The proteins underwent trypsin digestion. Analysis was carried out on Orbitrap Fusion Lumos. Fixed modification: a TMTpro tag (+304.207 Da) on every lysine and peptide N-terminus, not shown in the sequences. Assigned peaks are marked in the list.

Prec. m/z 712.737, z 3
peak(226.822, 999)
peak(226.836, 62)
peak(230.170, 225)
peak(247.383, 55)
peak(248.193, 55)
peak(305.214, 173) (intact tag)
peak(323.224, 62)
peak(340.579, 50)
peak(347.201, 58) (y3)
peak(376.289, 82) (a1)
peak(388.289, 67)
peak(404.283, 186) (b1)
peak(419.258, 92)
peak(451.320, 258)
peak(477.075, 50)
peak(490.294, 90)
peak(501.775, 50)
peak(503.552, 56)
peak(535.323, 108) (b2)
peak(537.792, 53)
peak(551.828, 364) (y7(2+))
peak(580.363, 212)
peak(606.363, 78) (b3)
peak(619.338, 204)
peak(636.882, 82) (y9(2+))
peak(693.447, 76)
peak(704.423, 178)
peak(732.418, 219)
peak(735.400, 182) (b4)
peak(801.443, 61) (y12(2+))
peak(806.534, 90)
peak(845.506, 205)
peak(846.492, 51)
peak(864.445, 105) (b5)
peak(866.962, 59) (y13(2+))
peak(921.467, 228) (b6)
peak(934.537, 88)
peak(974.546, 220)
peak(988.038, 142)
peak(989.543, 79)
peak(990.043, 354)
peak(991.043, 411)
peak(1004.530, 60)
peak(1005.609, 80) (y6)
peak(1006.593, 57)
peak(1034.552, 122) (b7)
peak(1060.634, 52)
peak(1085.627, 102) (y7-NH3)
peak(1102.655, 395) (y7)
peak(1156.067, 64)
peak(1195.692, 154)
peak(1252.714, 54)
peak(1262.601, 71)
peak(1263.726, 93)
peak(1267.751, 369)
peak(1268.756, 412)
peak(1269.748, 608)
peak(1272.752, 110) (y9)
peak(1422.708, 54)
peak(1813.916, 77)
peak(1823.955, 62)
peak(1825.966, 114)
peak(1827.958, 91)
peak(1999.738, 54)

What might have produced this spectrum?
* VMAEEGLPPKEATR (confidence 0.99)
Likely also present: NAELIEK, charge 2, m/z 712.93; its peaks: 451.32 [y1]; 490.29 [b2]; 580.36 [y2]; 619.34 [b3]; 693.45 [y3]; 732.42 [b4]; 806.53 [y4]; 845.51 [b5]; 974.55 [b6]